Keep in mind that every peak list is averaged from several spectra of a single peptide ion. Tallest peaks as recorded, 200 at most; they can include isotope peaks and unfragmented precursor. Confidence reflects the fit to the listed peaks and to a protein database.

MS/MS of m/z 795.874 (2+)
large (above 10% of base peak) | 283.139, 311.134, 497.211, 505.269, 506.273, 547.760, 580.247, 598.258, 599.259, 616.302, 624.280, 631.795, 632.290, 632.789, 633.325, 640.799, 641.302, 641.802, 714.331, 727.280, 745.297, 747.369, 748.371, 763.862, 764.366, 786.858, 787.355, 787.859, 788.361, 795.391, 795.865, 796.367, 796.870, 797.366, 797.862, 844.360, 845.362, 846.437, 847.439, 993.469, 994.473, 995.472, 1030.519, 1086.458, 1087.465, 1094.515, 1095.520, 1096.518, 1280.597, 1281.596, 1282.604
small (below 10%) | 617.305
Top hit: YFWTM(ox)VNQPNFK (firm, 99%)
Theoretical neutral mass: 1589.7337 Da
Cleavages seen: 8 of 11
Fragment ions: 505.27 [y4], 633.33 [y5 +Q], 747.37 [y6 +N], 846.44 [y7 +V], 993.47 [y8 +M(ox)], 1094.52 [y9 +T], 547.76 [y9(2+)], 1280.60 [y10 +W], 640.80 [y10(2+)], 714.33 [y11(2+) +F], 311.13 [b2 +YF], 497.21 [b3 +W], 598.26 [b4 +T], 745.30 [b5 +M(ox)], 844.36 [b6 +V], 1086.46 [b8 +NQ], 616.30 [y5-17], 1030.52 [y9-64], 631.80 [y10-18(2+)], 632.29 [y10-17(2+)], 580.25 [b4-18], 727.28 [b5-18], 283.14 [a2], 763.86 [p-64(2+)], 786.86 [p-18(2+)], 787.36 [p-17(2+)], 795.87 [p(2+)], 506.27 [y4 isotope], 617.31 [y5-17 isotope], 632.79 [y10-17(2+) isotope], 641.30 [y10(2+) isotope], 641.80 [y10(2+) 2nd isotope], 748.37 [y6 isotope], 764.37 [p-64(2+) isotope], 787.86 [p-17(2+) isotope], 788.36 [p-17(2+) 2nd isotope], 796.37 [p(2+) isotope], 796.87 [p(2+) 2nd isotope], 797.37 [p(2+) 3rd isotope], 845.36 [b6 isotope], 847.44 [y7 isotope], 994.47 [y8 isotope], 995.47 [y8 2nd isotope], 1087.47 [b8 isotope], 1095.52 [y9 isotope], 1096.52 [y9 2nd isotope], 1281.60 [y10 isotope], 1282.60 [y10 2nd isotope]

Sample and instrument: Material from Zea mays was analysed. Fragmentation was carried out by CID.